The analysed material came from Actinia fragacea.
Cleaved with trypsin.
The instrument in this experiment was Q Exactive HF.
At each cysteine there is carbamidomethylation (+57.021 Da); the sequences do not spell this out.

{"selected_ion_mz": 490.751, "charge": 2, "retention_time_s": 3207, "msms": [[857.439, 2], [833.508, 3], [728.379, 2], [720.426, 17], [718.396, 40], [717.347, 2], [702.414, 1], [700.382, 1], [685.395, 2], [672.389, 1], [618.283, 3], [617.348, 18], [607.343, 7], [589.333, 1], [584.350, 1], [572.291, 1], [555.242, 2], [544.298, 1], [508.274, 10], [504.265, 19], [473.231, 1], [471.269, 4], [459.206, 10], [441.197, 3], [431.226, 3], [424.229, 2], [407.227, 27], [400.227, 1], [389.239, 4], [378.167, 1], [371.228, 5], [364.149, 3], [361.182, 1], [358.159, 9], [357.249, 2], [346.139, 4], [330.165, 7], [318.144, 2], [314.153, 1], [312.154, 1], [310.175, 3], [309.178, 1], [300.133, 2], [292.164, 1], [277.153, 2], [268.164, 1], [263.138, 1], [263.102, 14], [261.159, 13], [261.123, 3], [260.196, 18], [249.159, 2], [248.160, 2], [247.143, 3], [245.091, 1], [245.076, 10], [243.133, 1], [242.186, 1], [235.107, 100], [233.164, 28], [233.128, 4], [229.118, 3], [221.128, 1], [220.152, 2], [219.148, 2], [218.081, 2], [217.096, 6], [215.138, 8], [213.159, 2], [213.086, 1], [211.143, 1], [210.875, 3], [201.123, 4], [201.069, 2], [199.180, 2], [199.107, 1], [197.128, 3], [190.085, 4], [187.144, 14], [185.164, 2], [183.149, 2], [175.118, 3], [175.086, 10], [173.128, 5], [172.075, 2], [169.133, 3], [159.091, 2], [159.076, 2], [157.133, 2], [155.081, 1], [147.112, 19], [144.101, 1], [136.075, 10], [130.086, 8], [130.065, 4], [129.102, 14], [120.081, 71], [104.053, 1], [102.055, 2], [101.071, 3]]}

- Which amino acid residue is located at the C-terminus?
  K, that is, lysine.

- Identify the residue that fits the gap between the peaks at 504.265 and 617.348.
  That is a gap of 113.083, so it matches leucine or isoleucine (L/I) (residue mass 113.084).

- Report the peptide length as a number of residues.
  The peptide has 8 residues.

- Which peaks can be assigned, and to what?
  * 235.107 = a2
* 120.081 = immonium F
* 718.396 = y6
* 147.112 = y1
* 504.265 = y4
* 260.196 = y2
* 617.348 = y5
* 129.102 = y1-18
* 187.144 = internal TI-28
* 263.102 = b2
* 459.206 = internal TIDE
* 245.076 = internal DE
* 358.159 = internal IDE
* 215.138 = internal TI
* 130.086 = y1-17
* 330.165 = internal TID
* 371.228 = y3-18
* 346.139 = b3-18
* 389.239 = y3
* 201.123 = internal ID-28
* 229.118 = internal ID
* 197.128 = internal TI-18
* 364.149 = b3
* 424.229 = y7-18^2
* 102.055 = immonium E
* 309.178 = y5^2
* 312.154 = internal TID-18
* 243.133 = internal EL
* 245.091 = b2-18
* 242.186 = y2-18
* 700.382 = y6-18

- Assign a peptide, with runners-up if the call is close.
  DFTIDELK
Posterior probability: 0.99